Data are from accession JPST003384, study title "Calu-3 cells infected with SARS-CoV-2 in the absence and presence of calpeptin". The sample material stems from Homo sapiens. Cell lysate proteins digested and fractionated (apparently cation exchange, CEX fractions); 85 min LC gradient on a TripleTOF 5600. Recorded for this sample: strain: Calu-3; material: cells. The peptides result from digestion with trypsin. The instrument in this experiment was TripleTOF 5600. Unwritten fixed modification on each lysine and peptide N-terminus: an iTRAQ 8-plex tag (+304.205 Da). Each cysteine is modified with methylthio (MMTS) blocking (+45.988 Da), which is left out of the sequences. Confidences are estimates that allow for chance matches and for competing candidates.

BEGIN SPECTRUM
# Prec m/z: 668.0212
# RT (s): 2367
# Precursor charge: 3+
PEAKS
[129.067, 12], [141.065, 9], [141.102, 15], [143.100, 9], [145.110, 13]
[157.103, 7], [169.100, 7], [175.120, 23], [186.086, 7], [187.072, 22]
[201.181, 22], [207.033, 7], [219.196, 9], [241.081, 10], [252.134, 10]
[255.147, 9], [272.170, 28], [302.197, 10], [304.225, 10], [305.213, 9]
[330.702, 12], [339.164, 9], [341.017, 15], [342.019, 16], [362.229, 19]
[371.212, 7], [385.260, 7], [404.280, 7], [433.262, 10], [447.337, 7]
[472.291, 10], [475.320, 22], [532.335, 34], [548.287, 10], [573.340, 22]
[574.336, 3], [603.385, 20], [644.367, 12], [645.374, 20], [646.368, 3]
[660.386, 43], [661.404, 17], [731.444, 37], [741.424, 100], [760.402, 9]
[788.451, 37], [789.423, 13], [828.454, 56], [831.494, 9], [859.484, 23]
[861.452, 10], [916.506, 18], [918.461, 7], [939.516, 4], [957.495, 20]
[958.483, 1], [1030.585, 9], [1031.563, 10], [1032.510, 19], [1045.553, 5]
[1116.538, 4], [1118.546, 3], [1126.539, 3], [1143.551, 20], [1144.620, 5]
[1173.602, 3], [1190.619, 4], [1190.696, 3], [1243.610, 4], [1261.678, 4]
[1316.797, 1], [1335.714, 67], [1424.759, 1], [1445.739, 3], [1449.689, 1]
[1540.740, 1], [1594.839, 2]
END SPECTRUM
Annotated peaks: [(175.120, "y1"), (272.170, "y2"), (385.260, "y3"), (472.291, "y4"), (573.340, "y5"), (644.367, "y6"), (741.424, "y7"), (371.212, "y7++"), (828.454, "y8"), (957.495, "y9"), (1143.551, "y11"), (362.229, "b1"), (475.320, "b2"), (532.335, "b3"), (603.385, "b4"), (660.386, "b5"), (731.444, "b6"), (788.451, "b7"), (859.484, "b8"), (916.506, "b9"), (1045.553, "b10"), (255.147, "y2-NH3"), (1126.539, "y11-NH3"), (1243.610, "b12-H2O"), (831.494, "a8"), (186.086, "internal GAG"), (187.072, "internal GE"), (305.213, "intact tag")]
Candidate: GLGAGAGAGEESPATSLPR
Reliability: very strong, 99%
Could also be: n/a
Modifications: only the fixed ones | Chemical formula: C77[13C]7H140N25[15N]O30 | Calculated monoisotopic mass: 2001.0434 Da | Precursor mass error: -0.8 ppm | Intensity explained: 57% | Protein's organism: Homo sapiens | Observed mass: 2001.042 Da | Order not fixed by the main ion series: none